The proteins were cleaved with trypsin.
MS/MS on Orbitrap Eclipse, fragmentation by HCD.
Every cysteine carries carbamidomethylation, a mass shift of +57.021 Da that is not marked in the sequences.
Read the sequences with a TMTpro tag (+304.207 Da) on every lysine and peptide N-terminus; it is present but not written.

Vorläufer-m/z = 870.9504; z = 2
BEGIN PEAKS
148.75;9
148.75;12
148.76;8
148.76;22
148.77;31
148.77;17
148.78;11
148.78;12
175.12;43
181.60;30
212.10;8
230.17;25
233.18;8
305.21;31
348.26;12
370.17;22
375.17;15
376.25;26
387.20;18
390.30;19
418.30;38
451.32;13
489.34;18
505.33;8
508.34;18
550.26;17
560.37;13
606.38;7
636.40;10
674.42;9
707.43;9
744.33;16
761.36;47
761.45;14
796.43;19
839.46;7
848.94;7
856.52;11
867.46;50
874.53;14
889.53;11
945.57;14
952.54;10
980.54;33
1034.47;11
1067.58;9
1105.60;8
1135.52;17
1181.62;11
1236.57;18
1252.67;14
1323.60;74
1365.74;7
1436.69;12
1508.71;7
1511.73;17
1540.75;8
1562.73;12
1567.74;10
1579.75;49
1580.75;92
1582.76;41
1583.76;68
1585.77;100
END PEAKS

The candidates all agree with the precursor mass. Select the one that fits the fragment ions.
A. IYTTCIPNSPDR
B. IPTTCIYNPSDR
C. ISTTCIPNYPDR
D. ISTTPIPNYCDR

ISTTCIPNYPDR (C). Counting the matched b and y ions gives 4 for A, 3 for B, 14 for C and 9 for D.

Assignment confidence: 99%
Peak identities: 175.12 -> y1, 387.20 -> y3, 550.26 -> y4, 761.36 -> y6, 1034.47 -> y8, 1135.52 -> y9, 1236.57 -> y10, 1323.60 -> y11, 418.30 -> b1, 505.33 -> b2, 606.38 -> b3, 707.43 -> b4, 867.46 -> b5, 980.54 -> b6, 370.17 -> y3-NH3, 744.33 -> y6-NH3, 390.30 -> a1, 839.46 -> a5, 952.54 -> a6, 375.17 -> internal-PNY, 305.21 -> cleaved tag